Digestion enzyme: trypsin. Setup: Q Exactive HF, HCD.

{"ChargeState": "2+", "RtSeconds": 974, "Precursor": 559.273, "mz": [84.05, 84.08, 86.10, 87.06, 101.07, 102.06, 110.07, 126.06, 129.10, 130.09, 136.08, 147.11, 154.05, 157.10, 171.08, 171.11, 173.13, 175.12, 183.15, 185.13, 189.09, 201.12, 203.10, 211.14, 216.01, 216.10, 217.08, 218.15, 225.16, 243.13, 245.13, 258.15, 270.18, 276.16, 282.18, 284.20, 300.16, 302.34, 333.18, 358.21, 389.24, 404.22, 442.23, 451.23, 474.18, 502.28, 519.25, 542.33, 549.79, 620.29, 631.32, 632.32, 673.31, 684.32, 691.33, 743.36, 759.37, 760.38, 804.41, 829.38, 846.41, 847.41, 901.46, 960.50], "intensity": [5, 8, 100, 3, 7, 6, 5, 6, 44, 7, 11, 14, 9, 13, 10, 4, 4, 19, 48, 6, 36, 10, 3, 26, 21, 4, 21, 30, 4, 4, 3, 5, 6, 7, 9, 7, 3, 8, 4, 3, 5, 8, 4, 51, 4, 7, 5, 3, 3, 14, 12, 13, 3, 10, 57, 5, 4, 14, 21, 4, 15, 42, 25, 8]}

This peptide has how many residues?
11 residues long.

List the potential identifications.
SEPLATDADAK (0.99)

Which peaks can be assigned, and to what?
imm E-H2O = 84.05, imm K-NH3 = 84.08, imm L/I = 86.10, imm E = 102.06, y(1)-H2O+ = 129.10, y(1)-NH3+ = 130.09, y(1)+ = 147.11, internal-PL-CO = 183.15, internal-LA = 185.13, a(2)+ = 189.09, y(2)-NH3+ = 201.12, internal-PL = 211.14, b(2)+ = 217.08, y(2)+ = 218.15, internal-PLA = 282.18, y(3)+ = 333.18, y(4)+ = 404.22, y(9)-H2O++ = 442.23, y(9)++ = 451.23, y(6)+ = 620.29, y(7)-H2O+ = 673.31, y(7)+ = 691.33, y(8)+ = 804.41, y(9)+ = 901.46
Further peaks fit a co-eluting peptide: GVISQENAAAR, charge 2, m/z 558.29; its peaks: b(2)+ = 157.10, y(1)+ = 175.12, b(3)+ = 270.18, y(6)+ = 631.32, y(7)+ = 759.37, y(8)+ = 846.41